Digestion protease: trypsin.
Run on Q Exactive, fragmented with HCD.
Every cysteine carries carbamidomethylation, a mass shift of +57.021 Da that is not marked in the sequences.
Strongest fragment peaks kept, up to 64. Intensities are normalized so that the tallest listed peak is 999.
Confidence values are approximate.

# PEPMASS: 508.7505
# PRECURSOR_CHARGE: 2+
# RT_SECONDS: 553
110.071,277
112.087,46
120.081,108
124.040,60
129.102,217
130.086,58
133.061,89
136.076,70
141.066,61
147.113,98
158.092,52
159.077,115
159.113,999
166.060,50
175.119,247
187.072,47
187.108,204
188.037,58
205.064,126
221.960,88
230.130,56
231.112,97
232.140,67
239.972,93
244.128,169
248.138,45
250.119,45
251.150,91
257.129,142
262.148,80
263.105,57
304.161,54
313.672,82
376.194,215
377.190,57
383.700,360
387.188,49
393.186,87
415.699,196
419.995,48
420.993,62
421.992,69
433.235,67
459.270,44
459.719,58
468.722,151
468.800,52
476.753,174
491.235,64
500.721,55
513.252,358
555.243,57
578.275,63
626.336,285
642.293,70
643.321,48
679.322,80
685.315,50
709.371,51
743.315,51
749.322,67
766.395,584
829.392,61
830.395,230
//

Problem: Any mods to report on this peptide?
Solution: Yes, record oxidation on M4.

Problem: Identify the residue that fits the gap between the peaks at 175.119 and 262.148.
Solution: A residue mass of 87.032, that of serine (S), matches the observed gap of 87.029.

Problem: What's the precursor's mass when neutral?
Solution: 1015.486 Da, calculated as (m/z − 1.00728) × 2.

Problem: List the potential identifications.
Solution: SVGM[Oxidation]LHNSR, probability 0.99

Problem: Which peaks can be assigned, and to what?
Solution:
110.071,H immonium
112.087,R-NH3 immonium
158.092,y1-NH3
159.113,a2
175.119,y1
187.108,b2
205.064,GM[Oxidation] internal
244.128,b3
251.150,LH internal
257.129,y4++
262.148,y2
313.672,y5++
376.194,y3
383.700,y7-CH4SO++
387.188,y6++
415.699,y7++
476.753,p-CH4SO++
513.252,y4
626.336,y5
709.371,y6-CH4SO
766.395,y7-CH4SO
830.395,y7

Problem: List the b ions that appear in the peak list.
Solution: b2 and b3.

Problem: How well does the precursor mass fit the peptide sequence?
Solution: The calculated m/z equals 508.7507; accordingly, the error equals -0.5 ppm.